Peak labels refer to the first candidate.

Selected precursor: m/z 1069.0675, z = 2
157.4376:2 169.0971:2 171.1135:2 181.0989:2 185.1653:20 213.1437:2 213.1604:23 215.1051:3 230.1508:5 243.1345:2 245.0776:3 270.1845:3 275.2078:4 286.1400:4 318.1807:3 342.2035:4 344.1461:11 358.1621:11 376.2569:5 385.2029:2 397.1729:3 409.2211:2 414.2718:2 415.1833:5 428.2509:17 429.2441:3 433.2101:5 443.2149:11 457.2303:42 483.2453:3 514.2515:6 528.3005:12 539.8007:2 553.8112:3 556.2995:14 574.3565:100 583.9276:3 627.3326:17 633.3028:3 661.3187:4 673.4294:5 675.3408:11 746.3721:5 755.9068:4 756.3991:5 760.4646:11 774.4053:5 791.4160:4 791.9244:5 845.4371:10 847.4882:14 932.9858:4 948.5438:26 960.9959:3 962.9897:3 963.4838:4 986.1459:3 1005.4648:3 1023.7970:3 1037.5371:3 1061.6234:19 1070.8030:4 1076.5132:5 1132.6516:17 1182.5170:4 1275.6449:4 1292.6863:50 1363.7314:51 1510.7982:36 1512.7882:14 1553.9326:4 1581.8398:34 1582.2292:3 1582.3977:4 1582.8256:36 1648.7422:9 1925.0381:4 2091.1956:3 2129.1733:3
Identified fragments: 275.2078: y2 +KK; 376.2569: y3 +T; 574.3565: y5 +PT; 673.4294: y6 +V; 760.4646: y7 +S; 847.4882: y8 +S; 948.5438: y9 +T; 1061.6234: y10 +L; 1132.6516: y11 +A; 1292.6863: y12 +C[Carbamidomethyl]; 1363.7314: y13 +A; 1510.7982: y14 +F; 755.9068: y14++; 1581.8398: y15 +A; 791.4160: y15++; 962.9897: y18++ +EDV; 213.1604: b2 +VI; 342.2035: b3 +E; 457.2303: b4 +D; 556.2995: b5 +V; 627.3326: b6 +A; 774.4053: b7 +F; 845.4371: b8 +A; 1005.4648: b9 +C[Carbamidomethyl]; 1076.5132: b10 +A; 1275.6449: y12-NH3; 756.3991: b7-H2O; 185.1653: a2; 528.3005: a5; 171.1135: int. VA; 215.1051: int. DV; 230.1508: int. TK; 243.1345: int. IE; 245.0776: int. ED; 286.1400: int. DVA; 318.1807: int. VAF; 344.1461: int. EDV; 358.1621: int. IED; 415.1833: int. EDVA; 428.2509: int. PTTK; 433.2101: int. DVAF; 791.9244: y15++ isotope; 963.4838: y18++ isotope
Leading candidate: VIEDVAFAC[Carbamidomethyl]ALTSSVPTTKK
Conf.: 99%
Other candidates: none found
Theoretical neutral mass: 2136.1137 Da; Explained intensity: 78%; Cleavages seen: 16 of 19; Observed mass: 2136.120 Da; Stretches of unproven order: V1-I2, P16-T17

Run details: Organism: Homo sapiens. Experimental condition: treatment: SP1 motif DNA; method: label-free; reduction/alkylation: DTT and iodoacetamide. Digestion was done with trypsin. The fragmentation method was HCD.